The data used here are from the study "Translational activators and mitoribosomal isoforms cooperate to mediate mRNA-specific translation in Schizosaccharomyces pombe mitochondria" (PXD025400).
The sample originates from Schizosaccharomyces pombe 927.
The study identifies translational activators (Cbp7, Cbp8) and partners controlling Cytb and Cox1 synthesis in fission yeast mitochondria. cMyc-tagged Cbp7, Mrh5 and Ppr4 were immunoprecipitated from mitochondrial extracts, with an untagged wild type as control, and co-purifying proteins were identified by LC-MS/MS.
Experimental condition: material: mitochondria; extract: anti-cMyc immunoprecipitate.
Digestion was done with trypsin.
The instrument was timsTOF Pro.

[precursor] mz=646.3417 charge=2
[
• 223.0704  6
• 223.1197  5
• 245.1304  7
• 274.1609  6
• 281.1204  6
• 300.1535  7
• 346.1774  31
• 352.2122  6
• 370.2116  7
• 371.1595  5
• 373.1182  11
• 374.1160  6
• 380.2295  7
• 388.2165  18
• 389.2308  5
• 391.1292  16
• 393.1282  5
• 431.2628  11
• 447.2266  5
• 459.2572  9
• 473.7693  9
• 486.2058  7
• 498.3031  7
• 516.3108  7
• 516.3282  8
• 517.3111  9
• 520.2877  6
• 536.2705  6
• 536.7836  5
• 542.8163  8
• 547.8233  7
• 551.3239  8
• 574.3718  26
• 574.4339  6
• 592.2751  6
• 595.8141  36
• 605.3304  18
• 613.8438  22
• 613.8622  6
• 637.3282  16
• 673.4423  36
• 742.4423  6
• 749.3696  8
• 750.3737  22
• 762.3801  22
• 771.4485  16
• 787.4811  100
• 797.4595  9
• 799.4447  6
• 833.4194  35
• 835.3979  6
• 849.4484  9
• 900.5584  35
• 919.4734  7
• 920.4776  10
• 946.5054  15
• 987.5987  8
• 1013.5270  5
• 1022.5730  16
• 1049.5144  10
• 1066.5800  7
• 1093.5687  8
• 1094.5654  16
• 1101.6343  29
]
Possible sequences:
1. TPFIADMKPSGK (very high)
Precursor mass error: +3.6 ppm
Backbone bonds with an ion: 7 of 11
Protein: Dihydroxy-acid dehydratase, mitochondrial (SPAC17G8.06c, Q10318)
Organism: Schizosaccharomyces pombe
Matched peaks:
[
• 223.0704  6 (unknown)
• 223.1197  5 (unknown)
• 245.1304  7 (unknown)
• 274.1609  6 (unknown)
• 281.1204  6 (unknown)
• 300.1535  7 (internal IAD)
• 346.1774  31 (b3)
• 352.2122  6 (unknown)
• 370.2116  7 (y4-H2O)
• 371.1595  5 (unknown)
• 373.1182  11 (unknown)
• 374.1160  6 (unknown)
• 380.2295  7 (unknown)
• 388.2165  18 (y4)
• 389.2308  5 (unknown)
• 391.1292  16 (unknown)
• 393.1282  5 (unknown)
• 431.2628  11 (a4)
• 447.2266  5 (unknown)
• 459.2572  9 (b4)
• 473.7693  9 (unknown)
• 486.2058  7 (unknown)
• 498.3031  7 (y5-H2O)
• 516.3108  7 (y5)
• 516.3282  8 (unknown)
• 517.3111  9 (unknown)
• 520.2877  6 (unknown)
• 536.2705  6 (b10-NH3^2+)
• 536.7836  5 (unknown)
• 542.8163  8 (unknown)
• 547.8233  7 (unknown)
• 551.3239  8 (unknown)
• 574.3718  26 (unknown)
• 574.4339  6 (unknown)
• 592.2751  6 (unknown)
• 595.8141  36 (y11^2+)
• 605.3304  18 (unknown)
• 613.8438  22 (unknown)
• 613.8622  6 (unknown)
• 637.3282  16 (parent-H2O^2+)
• 673.4423  36 (unknown)
• 742.4423  6 (unknown)
• 749.3696  8 (unknown)
• 750.3737  22 (unknown)
• 762.3801  22 (y7)
• 771.4485  16 (unknown)
• 787.4811  100 (unknown)
• 797.4595  9 (unknown)
• 799.4447  6 (unknown)
• 833.4194  35 (y8)
• 835.3979  6 (unknown)
• 849.4484  9 (unknown)
• 900.5584  35 (unknown)
• 919.4734  7 (unknown)
• 920.4776  10 (unknown)
• 946.5054  15 (y9)
• 987.5987  8 (unknown)
• 1013.5270  5 (unknown)
• 1022.5730  16 (unknown)
• 1049.5144  10 (unknown)
• 1066.5800  7 (unknown)
• 1093.5687  8 (y10)
• 1094.5654  16 (unknown)
• 1101.6343  29 (unknown)
]